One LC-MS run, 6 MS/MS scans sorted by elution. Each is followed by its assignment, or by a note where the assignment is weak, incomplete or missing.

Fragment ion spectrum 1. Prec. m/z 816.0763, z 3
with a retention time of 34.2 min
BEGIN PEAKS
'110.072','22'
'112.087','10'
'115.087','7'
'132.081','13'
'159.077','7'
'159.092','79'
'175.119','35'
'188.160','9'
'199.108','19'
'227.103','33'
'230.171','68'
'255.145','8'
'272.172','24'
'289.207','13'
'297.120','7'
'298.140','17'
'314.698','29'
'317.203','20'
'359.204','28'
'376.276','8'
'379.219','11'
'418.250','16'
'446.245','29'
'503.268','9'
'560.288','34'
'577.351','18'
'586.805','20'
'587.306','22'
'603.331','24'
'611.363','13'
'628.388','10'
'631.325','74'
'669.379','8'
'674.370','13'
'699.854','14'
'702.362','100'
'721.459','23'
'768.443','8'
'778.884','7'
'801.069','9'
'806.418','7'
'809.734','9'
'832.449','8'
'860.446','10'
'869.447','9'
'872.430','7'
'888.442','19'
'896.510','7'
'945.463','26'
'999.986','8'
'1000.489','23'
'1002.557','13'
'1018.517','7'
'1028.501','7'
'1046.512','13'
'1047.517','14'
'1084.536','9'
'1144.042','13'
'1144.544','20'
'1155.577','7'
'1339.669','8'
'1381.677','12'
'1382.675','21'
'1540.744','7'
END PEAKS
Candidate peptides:
- (tmt)-SEGGAAWGTPEASQEELRSPR isolated at M+2 (confidence 99%)
PTMs: a TMT 6/10/11-plex tag on the N-terminus; Theoretical neutral mass: 2443.1931 Da; Intensity explained: 82%; Bonds covered: 15 of 20; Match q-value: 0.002; Organism: Mus musculus; Measured neutral mass: 2445.207 Da (M+2 peak)
Peak identities:
BEGIN PEAKS
'110.072','22' (n/a)
'112.087','10' (imm R-NH3)
'115.087','7' (n/a)
'132.081','13' (n/a)
'159.077','7' (GT internal)
'159.092','79' (imm W)
'175.119','35' (y1)
'188.160','9' (n/a)
'199.108','19' (TP internal)
'227.103','33' (PE internal)
'230.171','68' (tag ion)
'255.145','8' (y2-NH3)
'272.172','24' (y2)
'289.207','13' (a1)
'297.120','7' (n/a)
'298.140','17' (PEA internal)
'314.698','29' (y5++)
'317.203','20' (b1)
'359.204','28' (y3)
'376.276','8' (n/a)
'379.219','11' (y6++)
'418.250','16' (a2)
'446.245','29' (b2)
'503.268','9' (b3)
'560.288','34' (b4)
'577.351','18' (n/a)
'586.805','20' (y10++)
'587.306','22' (y10++ iso1)
'603.331','24' (a5)
'611.363','13' (y5-NH3)
'628.388','10' (y5)
'631.325','74' (b5)
'669.379','8' (n/a)
'674.370','13' (a6)
'699.854','14' (y12++)
'702.362','100' (b6)
'721.459','23' (n/a)
'768.443','8' (n/a)
'778.884','7' (y14++)
'801.069','9' (n/a)
'806.418','7' (n/a)
'809.734','9' (p-NH3+++)
'832.449','8' (n/a)
'860.446','10' (a7)
'869.447','9' (y7-NH3)
'872.430','7' (n/a)
'888.442','19' (b7)
'896.510','7' (n/a)
'945.463','26' (b8)
'999.986','8' (y19++)
'1000.489','23' (y19++ iso1)
'1002.557','13' (n/a)
'1018.517','7' (a9)
'1028.501','7' (b9-H2O)
'1046.512','13' (b9)
'1047.517','14' (b9 iso1)
'1084.536','9' (y9-NH3)
'1144.042','13' (n/a)
'1144.544','20' (n/a)
'1155.577','7' (y10-NH3)
'1339.669','8' (n/a)
'1381.677','12' (y12-NH3)
'1382.675','21' (y12-NH3 iso1)
'1540.744','7' (n/a)
END PEAKS

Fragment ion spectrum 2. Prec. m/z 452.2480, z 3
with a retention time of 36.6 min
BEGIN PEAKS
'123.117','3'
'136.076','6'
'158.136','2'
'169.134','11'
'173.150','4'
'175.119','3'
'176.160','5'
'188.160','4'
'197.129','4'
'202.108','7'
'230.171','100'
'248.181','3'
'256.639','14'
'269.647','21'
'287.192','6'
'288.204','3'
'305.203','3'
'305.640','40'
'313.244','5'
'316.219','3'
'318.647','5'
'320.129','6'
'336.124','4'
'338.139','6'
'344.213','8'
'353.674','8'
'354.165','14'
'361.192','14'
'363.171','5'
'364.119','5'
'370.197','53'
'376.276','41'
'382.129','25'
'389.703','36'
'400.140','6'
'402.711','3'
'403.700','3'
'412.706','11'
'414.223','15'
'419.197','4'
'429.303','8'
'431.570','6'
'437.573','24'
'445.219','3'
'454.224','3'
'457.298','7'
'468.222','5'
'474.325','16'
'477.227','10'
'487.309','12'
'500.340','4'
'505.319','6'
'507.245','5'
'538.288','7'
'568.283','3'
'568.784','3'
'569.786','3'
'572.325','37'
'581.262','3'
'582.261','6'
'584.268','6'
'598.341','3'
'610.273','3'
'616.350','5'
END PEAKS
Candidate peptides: no confident match
Measured neutral mass: 1353.722 Da

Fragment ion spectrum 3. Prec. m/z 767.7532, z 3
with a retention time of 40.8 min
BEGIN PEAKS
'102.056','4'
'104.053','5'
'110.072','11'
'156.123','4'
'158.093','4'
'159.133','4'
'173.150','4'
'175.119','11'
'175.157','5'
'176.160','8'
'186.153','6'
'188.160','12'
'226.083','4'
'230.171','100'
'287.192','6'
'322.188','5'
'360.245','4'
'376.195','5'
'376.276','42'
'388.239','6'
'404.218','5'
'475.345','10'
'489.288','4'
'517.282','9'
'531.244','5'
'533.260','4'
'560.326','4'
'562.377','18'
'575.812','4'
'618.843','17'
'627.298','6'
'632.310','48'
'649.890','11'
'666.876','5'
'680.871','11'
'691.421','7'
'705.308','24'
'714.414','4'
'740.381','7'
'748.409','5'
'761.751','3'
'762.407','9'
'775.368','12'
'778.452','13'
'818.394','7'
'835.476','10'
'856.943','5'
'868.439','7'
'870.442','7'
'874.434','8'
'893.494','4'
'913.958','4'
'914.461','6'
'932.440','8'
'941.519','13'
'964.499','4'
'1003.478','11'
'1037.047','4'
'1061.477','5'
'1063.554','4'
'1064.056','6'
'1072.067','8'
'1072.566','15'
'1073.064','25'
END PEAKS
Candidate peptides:
- (tmt)-GTEDE(me)VEK(tmt)YSESVK(tmt) (confidence 90%)
PTMs: a TMT 6/10/11-plex tag on the N-terminus, methylation on E5, a TMT 6/10/11-plex tag on K8 and a TMT 6/10/11-plex tag on K14; Theoretical neutral mass: 2300.2356 Da; Intensity explained: 58%; Bonds covered: 13 of 13; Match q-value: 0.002; Organism: Mus musculus; Measured neutral mass: 2300.238 Da
Peak identities:
BEGIN PEAKS
'102.056','4' (imm E)
'104.053','5' (n/a)
'110.072','11' (n/a)
'156.123','4' (n/a)
'158.093','4' (n/a)
'159.133','4' (n/a)
'173.150','4' (n/a)
'175.119','11' (n/a)
'175.157','5' (n/a)
'176.160','8' (n/a)
'186.153','6' (n/a)
'188.160','12' (n/a)
'226.083','4' (n/a)
'230.171','100' (tag ion)
'287.192','6' (b1)
'322.188','5' (n/a)
'360.245','4' (a2)
'376.195','5' (n/a)
'376.276','42' (y1)
'388.239','6' (b2)
'404.218','5' (n/a)
'475.345','10' (y2)
'489.288','4' (a3)
'517.282','9' (b3)
'531.244','5' (n/a)
'533.260','4' (n/a)
'560.326','4' (n/a)
'562.377','18' (y3)
'575.812','4' (n/a)
'618.843','17' (n/a)
'627.298','6' (n/a)
'632.310','48' (b4)
'649.890','11' (y7++)
'666.876','5' (n/a)
'680.871','11' (b8++)
'691.421','7' (y4)
'705.308','24' (n/a)
'714.414','4' (y8++)
'740.381','7' (n/a)
'748.409','5' (n/a)
'761.751','3' (p-H2O+++)
'762.407','9' (b9++)
'775.368','12' (b5)
'778.452','13' (y5)
'818.394','7' (n/a)
'835.476','10' (y10++)
'856.943','5' (n/a)
'868.439','7' (n/a)
'870.442','7' (b11++)
'874.434','8' (b6)
'893.494','4' (n/a)
'913.958','4' (b12++)
'914.461','6' (b12++ iso1)
'932.440','8' (n/a)
'941.519','13' (y6)
'964.499','4' (n/a)
'1003.478','11' (b7)
'1037.047','4' (n/a)
'1061.477','5' (n/a)
'1063.554','4' (n/a)
'1064.056','6' (n/a)
'1072.067','8' (n/a)
'1072.566','15' (n/a)
'1073.064','25' (n/a)
END PEAKS

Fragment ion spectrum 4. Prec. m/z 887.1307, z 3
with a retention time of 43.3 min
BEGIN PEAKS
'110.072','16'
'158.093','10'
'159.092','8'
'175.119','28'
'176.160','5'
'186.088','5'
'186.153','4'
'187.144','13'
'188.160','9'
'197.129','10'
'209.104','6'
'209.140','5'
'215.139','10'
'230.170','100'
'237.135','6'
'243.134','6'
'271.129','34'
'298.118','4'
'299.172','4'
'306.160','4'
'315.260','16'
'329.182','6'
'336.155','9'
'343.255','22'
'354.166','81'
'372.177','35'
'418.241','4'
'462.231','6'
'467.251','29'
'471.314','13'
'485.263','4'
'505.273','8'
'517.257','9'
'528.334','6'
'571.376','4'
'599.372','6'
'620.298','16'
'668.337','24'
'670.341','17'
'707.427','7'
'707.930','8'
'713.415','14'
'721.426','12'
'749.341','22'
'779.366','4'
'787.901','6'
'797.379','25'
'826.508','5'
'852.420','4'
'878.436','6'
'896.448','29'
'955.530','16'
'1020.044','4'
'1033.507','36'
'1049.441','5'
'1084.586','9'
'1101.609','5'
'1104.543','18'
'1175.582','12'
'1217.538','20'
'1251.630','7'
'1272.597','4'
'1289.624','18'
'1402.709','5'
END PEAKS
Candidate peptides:
- (tmt)-IQGANLEEK(tmt)PAGGADEWQMR isolated at M+1 (confidence 99%)
PTMs: a TMT 6/10/11-plex tag on the N-terminus and a TMT 6/10/11-plex tag on K9; Theoretical neutral mass: 2657.3637 Da; Intensity explained: 50%; Bonds covered: 13 of 19; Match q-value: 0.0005; Organism: Mus musculus; Measured neutral mass: 2658.370 Da (M+1 peak)
Peak identities:
BEGIN PEAKS
'110.072','16' (n/a)
'158.093','10' (y1-NH3)
'159.092','8' (imm W)
'175.119','28' (y1)
'176.160','5' (n/a)
'186.088','5' (AGG internal)
'186.153','4' (n/a)
'187.144','13' (n/a)
'188.160','9' (n/a)
'197.129','10' (n/a)
'209.104','6' (n/a)
'209.140','5' (n/a)
'215.139','10' (n/a)
'230.170','100' (tag ion)
'237.135','6' (n/a)
'243.134','6' (n/a)
'271.129','34' (n/a)
'298.118','4' (n/a)
'299.172','4' (ANL internal)
'306.160','4' (y2)
'315.260','16' (a1)
'329.182','6' (n/a)
'336.155','9' (n/a)
'343.255','22' (b1)
'354.166','81' (LEE-H2O internal)
'372.177','35' (LEE internal)
'418.241','4' (n/a)
'462.231','6' (n/a)
'467.251','29' (n/a)
'471.314','13' (b2)
'485.263','4' (n/a)
'505.273','8' (n/a)
'517.257','9' (n/a)
'528.334','6' (b3)
'571.376','4' (a4)
'599.372','6' (b4)
'620.298','16' (y4)
'668.337','24' (n/a)
'670.341','17' (n/a)
'707.427','7' (n/a)
'707.930','8' (n/a)
'713.415','14' (b5)
'721.426','12' (b9++)
'749.341','22' (y5)
'779.366','4' (n/a)
'787.901','6' (y12++)
'797.379','25' (n/a)
'826.508','5' (n/a)
'852.420','4' (y13++)
'878.436','6' (n/a)
'896.448','29' (n/a)
'955.530','16' (n/a)
'1020.044','4' (b16++)
'1033.507','36' (n/a)
'1049.441','5' (y9)
'1084.586','9' (b8)
'1101.609','5' (n/a)
'1104.543','18' (n/a)
'1175.582','12' (n/a)
'1217.538','20' (y11)
'1251.630','7' (n/a)
'1272.597','4' (n/a)
'1289.624','18' (n/a)
'1402.709','5' (n/a)
END PEAKS

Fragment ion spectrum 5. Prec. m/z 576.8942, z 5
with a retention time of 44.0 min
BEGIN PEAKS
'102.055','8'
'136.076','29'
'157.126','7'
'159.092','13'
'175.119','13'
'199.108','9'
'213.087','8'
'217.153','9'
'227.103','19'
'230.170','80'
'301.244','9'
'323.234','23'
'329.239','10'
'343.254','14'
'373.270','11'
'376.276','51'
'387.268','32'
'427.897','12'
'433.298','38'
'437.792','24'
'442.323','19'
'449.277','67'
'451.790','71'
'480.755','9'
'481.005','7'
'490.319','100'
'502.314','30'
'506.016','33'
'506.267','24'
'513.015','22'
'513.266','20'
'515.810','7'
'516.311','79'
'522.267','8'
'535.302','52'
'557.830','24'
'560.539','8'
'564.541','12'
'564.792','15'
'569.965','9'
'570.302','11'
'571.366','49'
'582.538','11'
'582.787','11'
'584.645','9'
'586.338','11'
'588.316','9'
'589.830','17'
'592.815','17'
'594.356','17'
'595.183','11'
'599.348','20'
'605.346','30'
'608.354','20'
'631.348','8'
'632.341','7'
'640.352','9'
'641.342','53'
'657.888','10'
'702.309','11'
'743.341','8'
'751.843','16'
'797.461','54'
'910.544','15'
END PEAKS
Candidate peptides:
- (tmt)-VSK(tmt)EEM(ox)TVVWNAPEYDGGK(tmt), carrying a calcium ion in place of two protons (+37.947 Da) at an undetermined site (confidence 90%)
Organism: Mus musculus; Measured neutral mass: 2879.435 Da
Peak identities:
BEGIN PEAKS
'102.055','8' (imm E)
'136.076','29' (imm Y)
'157.126','7' (n/a)
'159.092','13' (imm W)
'175.119','13' (n/a)
'199.108','9' (n/a)
'213.087','8' (n/a)
'217.153','9' (y2++)
'227.103','19' (n/a)
'230.170','80' (tag ion)
'301.244','9' (a1)
'323.234','23' (n/a)
'329.239','10' (b1)
'343.254','14' (n/a)
'373.270','11' (n/a)
'376.276','51' (y1)
'387.268','32' (b3++)
'427.897','12' (n/a)
'433.298','38' (y2)
'437.792','24' (n/a)
'442.323','19' (n/a)
'449.277','67' (n/a)
'451.790','71' (b4++)
'480.755','9' (n/a)
'481.005','7' (n/a)
'490.319','100' (y3)
'502.314','30' (n/a)
'506.016','33' (n/a)
'506.267','24' (n/a)
'513.015','22' (n/a)
'513.266','20' (n/a)
'515.810','7' (n/a)
'516.311','79' (b5++)
'522.267','8' (n/a)
'535.302','52' (n/a)
'557.830','24' (n/a)
'560.539','8' (n/a)
'564.541','12' (n/a)
'564.792','15' (n/a)
'569.965','9' (n/a)
'570.302','11' (n/a)
'571.366','49' (n/a)
'582.538','11' (n/a)
'582.787','11' (n/a)
'584.645','9' (n/a)
'586.338','11' (n/a)
'588.316','9' (y4-NH3)
'589.830','17' (b6++)
'592.815','17' (n/a)
'594.356','17' (n/a)
'595.183','11' (n/a)
'599.348','20' (n/a)
'605.346','30' (y4)
'608.354','20' (n/a)
'631.348','8' (b7-H2O++)
'632.341','7' (n/a)
'640.352','9' (b7++)
'641.342','53' (n/a)
'657.888','10' (n/a)
'702.309','11' (y10++)
'743.341','8' (n/a)
'751.843','16' (y11++)
'797.461','54' (n/a)
'910.544','15' (n/a)
END PEAKS

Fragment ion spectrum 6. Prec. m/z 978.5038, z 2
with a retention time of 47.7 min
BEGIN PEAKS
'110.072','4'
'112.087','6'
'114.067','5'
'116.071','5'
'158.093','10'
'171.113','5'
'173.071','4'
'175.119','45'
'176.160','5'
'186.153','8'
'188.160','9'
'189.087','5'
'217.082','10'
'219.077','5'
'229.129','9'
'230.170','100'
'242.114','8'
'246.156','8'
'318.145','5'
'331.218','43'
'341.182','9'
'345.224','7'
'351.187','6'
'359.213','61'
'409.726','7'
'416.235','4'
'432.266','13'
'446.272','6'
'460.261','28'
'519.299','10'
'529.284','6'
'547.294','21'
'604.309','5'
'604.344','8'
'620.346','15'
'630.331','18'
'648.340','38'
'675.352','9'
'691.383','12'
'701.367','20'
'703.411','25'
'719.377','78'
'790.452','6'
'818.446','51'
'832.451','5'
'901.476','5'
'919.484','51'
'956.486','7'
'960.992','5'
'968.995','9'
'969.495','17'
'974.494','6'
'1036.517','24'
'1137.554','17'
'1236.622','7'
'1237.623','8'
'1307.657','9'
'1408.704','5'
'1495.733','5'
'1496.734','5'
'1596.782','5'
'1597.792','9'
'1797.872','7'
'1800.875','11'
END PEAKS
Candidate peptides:
- (tmt)-ETAAAPGPGWAAEGERR isolated at M+1 (confidence 50%)
Measured neutral mass: 1954.993 Da (M+1 peak)
Peak identities:
BEGIN PEAKS
'110.072','4' (n/a)
'112.087','6' (imm R-NH3)
'114.067','5' (n/a)
'116.071','5' (n/a)
'158.093','10' (y1-NH3)
'171.113','5' (n/a)
'173.071','4' (n/a)
'175.119','45' (y1)
'176.160','5' (n/a)
'186.153','8' (n/a)
'188.160','9' (n/a)
'189.087','5' (n/a)
'217.082','10' (n/a)
'219.077','5' (n/a)
'229.129','9' (n/a)
'230.170','100' (tag ion)
'242.114','8' (n/a)
'246.156','8' (n/a)
'318.145','5' (n/a)
'331.218','43' (y2)
'341.182','9' (n/a)
'345.224','7' (n/a)
'351.187','6' (n/a)
'359.213','61' (b1)
'409.726','7' (n/a)
'416.235','4' (n/a)
'432.266','13' (a2)
'446.272','6' (n/a)
'460.261','28' (b2)
'519.299','10' (n/a)
'529.284','6' (n/a)
'547.294','21' (n/a)
'604.309','5' (n/a)
'604.344','8' (n/a)
'620.346','15' (n/a)
'630.331','18' (n/a)
'648.340','38' (n/a)
'675.352','9' (n/a)
'691.383','12' (n/a)
'701.367','20' (n/a)
'703.411','25' (n/a)
'719.377','78' (n/a)
'790.452','6' (n/a)
'818.446','51' (n/a)
'832.451','5' (n/a)
'901.476','5' (n/a)
'919.484','51' (n/a)
'956.486','7' (y8-H2O)
'960.992','5' (n/a)
'968.995','9' (p-H2O++)
'969.495','17' (p-NH3++)
'974.494','6' (y8)
'1036.517','24' (n/a)
'1137.554','17' (n/a)
'1236.622','7' (n/a)
'1237.623','8' (n/a)
'1307.657','9' (n/a)
'1408.704','5' (n/a)
'1495.733','5' (b14)
'1496.734','5' (b14 iso1)
'1596.782','5' (y16)
'1597.792','9' (y16 iso1)
'1797.872','7' (n/a)
'1800.875','11' (n/a)
END PEAKS

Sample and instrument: Biological source: Mus musculus. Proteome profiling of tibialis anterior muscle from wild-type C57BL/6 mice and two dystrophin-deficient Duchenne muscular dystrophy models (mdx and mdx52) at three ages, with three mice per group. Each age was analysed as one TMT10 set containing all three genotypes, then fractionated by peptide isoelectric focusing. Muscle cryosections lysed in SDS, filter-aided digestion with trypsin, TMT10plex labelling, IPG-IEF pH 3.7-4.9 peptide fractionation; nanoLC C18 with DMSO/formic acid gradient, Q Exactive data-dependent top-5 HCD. Sample details: strain: C57BL/6 background; material: tibialis anterior muscle; health: mixed: healthy and Duchenne muscular dystrophy models; time: 16 weeks of age; multiplexed genotypes: wild type, mdx, mdx52 (3 mice each); fraction: IEF fraction 44. Peptides were produced with trypsin as the protease. Spectra were recorded on Q Exactive using HCD fragmentation.